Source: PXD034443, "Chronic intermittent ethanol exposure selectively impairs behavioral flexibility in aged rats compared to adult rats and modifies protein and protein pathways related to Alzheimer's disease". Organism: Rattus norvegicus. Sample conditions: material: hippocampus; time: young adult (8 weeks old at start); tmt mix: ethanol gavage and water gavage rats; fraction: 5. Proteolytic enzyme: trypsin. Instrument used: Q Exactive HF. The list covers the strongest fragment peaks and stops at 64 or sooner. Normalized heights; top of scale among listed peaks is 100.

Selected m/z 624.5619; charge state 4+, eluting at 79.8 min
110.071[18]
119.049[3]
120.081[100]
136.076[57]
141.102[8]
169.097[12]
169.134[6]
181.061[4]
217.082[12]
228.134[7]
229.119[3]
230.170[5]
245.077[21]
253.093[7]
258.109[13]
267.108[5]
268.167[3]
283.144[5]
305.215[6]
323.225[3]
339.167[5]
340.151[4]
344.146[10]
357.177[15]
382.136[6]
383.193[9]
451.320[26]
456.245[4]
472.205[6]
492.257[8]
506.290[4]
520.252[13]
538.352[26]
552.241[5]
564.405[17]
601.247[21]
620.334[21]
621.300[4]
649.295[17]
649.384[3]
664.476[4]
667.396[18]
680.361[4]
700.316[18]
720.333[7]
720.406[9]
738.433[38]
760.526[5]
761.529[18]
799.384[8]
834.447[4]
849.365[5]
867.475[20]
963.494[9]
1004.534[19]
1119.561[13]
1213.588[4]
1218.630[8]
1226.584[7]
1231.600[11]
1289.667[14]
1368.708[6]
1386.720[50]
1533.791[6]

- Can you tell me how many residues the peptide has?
  19 residues in total.

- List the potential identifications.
  DEVQEVVYFPAVDHEAESK[TMTpro]
Confidence: 0.99

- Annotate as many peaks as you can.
  imm(H) (110.071), imm(F) (120.081), imm(Y) (136.076), int PA-CO (141.102), int PA (169.097), a(2) (217.082), int VQ (228.134), int EV (229.119), b(2) (245.077), int DH (253.093), int QE (258.109), int HE (267.108), int PAV (268.167), tag ion (305.215), int EVQ-H2O (339.167), b(3) (344.146), int EVQ (357.177), int DHE (382.136), int PAVD (383.193), y(1) (451.320), int VQEV (456.245), b(4) (472.205), int PAVDH (520.252), y(2) (538.352), b(5) (601.247), int PAVDHE (649.295), y(3)-H2O (649.384), y(3) (667.396), b(6) (700.316), y(4) (738.433), b(7) (799.384), y(5) (867.475), y(6) (1004.534), y(7) (1119.561), y(8) (1218.630), y(9) (1289.667), y(10)-H2O (1368.708), y(10) (1386.720), y(11) (1533.791)

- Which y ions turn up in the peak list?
  y1, y2, y3, y4, y5, y6, y7, y8, y9, y10 and y11.